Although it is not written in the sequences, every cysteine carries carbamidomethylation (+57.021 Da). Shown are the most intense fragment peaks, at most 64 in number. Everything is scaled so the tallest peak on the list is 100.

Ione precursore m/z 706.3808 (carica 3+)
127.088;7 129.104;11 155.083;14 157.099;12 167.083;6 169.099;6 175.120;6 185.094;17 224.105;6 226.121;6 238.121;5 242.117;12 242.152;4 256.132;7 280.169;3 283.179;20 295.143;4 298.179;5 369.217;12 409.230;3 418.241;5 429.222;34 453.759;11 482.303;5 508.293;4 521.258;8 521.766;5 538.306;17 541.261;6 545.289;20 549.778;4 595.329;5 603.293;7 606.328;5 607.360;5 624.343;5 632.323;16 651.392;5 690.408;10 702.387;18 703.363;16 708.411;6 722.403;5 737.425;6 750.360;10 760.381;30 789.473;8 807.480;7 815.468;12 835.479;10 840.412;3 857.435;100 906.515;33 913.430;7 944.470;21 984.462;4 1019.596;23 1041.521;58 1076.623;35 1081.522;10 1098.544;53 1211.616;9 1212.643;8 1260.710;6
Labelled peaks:
175.120: y1+
545.289: y4+
632.323: y5+
703.363: y6+
760.381: y7+
857.435: y8+
429.222: y8++
944.470: y9+
1041.521: y10+
1098.544: y11+
549.778: y11++
155.083: b2+
283.179: b3+
538.306: b6+
835.479: b9+
418.241: b9++
906.515: b10+
453.759: b10++
1019.596: b11+
1076.623: b12+
1260.710: b14+
840.412: y8-NH3+
1081.522: y11-NH3+
541.261: y11-NH3++
127.088: a2+
807.480: a9+
157.099: int. PS-CO
167.083: int. PS-H2O
169.099: int. AP
185.094: int. PS
224.105: int. GPS-H2O
226.121: int. PGA
238.121: int. PSA-H2O
242.117: int. GPS
242.152: int. ALG
256.132: int. PSA
280.169: int. PSL-H2O
298.179: int. PSL
369.217: int. APSL
482.303: int. PSLAL
Peptide: PGKPSAPSLALGPSPGASPSWR
Estimated probability: 99%
PTMs: none; Chemical formula: C95H149N27O28; Calculated monoisotopic mass: 2116.1065 Da; Precursor error: +6.6 ppm; Bonds covered: 14 of 21; Organism: Homo sapiens

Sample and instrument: Sample source (organism): Homo sapiens. The proteins were cleaved with trypsin. Fragment ions were generated by HCD.